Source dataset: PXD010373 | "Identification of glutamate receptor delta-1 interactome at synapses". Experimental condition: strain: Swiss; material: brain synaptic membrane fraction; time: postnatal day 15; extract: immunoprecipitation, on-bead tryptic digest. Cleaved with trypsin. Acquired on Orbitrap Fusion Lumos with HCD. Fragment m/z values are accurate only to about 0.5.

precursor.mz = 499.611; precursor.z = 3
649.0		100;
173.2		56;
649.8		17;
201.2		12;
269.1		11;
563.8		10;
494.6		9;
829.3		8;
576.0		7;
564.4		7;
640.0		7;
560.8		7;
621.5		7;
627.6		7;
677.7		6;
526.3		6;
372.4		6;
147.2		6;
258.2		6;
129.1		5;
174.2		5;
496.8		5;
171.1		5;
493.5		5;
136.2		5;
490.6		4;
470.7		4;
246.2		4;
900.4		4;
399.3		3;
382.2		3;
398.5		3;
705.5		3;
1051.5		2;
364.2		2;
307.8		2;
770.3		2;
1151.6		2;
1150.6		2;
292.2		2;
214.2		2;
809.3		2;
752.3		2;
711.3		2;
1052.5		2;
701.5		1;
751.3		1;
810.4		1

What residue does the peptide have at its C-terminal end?
K, that is, lysine.

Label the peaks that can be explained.
147.2 = y1; 246.2 = y2; 701.5 = y6; 563.8 = y10++; 649.0 = y12++; 705.5 = y13++; 201.2 = b2; 258.2 = b3; 129.1 = y1-H2O; 640.0 = y12-H2O++; 173.2 = a2

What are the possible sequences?
SLGLSNSHDRALVK 0.99